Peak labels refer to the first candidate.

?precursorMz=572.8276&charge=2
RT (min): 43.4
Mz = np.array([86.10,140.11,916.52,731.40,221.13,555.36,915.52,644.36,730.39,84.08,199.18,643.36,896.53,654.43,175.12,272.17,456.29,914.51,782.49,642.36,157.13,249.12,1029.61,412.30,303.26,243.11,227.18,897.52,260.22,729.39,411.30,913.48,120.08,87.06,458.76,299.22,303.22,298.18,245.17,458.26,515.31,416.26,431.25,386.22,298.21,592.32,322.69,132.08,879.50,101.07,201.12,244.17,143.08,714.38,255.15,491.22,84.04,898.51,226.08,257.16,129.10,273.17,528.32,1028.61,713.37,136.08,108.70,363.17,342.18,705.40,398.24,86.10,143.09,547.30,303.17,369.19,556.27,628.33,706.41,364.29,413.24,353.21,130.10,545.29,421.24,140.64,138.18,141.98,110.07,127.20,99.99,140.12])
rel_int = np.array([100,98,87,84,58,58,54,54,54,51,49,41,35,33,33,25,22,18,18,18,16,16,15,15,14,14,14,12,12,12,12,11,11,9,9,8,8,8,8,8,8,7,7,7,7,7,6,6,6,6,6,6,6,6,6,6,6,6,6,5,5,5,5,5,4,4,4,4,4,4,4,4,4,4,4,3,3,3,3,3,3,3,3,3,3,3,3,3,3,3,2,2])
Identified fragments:
y1+ +R	175.12
y2+ +P	272.17
y3+ +K(+56.03)	456.29
y4+ +V	555.36
y5+ +V	654.43
y6+ +Q	782.49
y7+ +N	896.53
b2+ +TF	249.12
b3+ +N	363.17
b4+ +Q	491.22
y2-NH3+	255.15
y7-NH3+	879.50
a2+	221.13
int(NQV)	342.18
immonium Q-NH3	84.04
immonium N	87.06
immonium Q	101.07
immonium F	120.08
Match: TFNQVVK(+56.03)PR (0.90)
Mods: propionylation on K7; Backbone bonds with an ion: 7 of 8; Source protein: G-patch domain and KOW motifs-containing protein (GPKOW, Q92917); Location: 186-194; Protein's organism: Homo sapiens; Precursor neutral mass: 1143.641 Da; Order taken from the database: T1-F2

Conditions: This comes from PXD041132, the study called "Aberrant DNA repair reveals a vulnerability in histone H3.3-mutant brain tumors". Material from Homo sapiens was analysed. Conditions of this sample: strain: U2OS; material: cells (histone gel bands from total extract). Protein digestion was performed with trypsin. Setup: Q Exactive HF, HCD.